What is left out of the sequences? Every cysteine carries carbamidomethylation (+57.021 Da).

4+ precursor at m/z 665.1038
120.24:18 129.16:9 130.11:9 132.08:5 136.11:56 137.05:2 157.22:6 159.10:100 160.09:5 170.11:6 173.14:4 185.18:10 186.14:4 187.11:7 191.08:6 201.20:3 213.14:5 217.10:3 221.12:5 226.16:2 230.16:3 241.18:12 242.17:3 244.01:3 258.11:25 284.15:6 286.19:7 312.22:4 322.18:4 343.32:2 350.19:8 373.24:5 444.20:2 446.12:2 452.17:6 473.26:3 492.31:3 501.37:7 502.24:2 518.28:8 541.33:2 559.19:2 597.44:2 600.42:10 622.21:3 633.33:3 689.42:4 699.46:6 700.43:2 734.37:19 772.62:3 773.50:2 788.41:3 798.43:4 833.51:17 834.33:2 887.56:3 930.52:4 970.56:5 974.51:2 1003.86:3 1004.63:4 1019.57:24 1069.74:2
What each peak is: y3 +PTR = 373.24, y3 2+ = 187.11, y4 +K = 501.37, y5 +V = 600.42, y6 +V = 699.46, y6 2+ = 350.19, y9 +GDV = 970.56, y10 +V = 1069.74, b2 +LA = 185.18, b3 +T = 286.19, b17 2+ = 930.52, a3 or y2-H2O = 258.11, imm. F = 120.24, y4 isotope = 502.24, y6 isotope = 700.43
ID: LATFDEADHKFLAEVGDVVVKPTR
Conf.: good, 90%
Elemental formula: C120H189N31O37; Theoretical neutral mass: 2656.3861 Da; Error: +0.0 ppm; Intensity explained: 23%; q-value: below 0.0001; Neutral mass: 2656.386 Da; Order not fixed by the main ion series: L1-A2, F4-E14, G16-D17, P22-R24

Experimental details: The sample was taken from Mycolicibacterium smegmatis. Experimental condition: material: whole cells; medium: Middlebrook 7H9; time: mid-exponential phase (OD600 0.8); genotype: nagA deletion mutant. The peptides come from proteins digested with trypsin. Instrument: Orbitrap Fusion. Expect fragment mass errors of up to 0.5 m/z.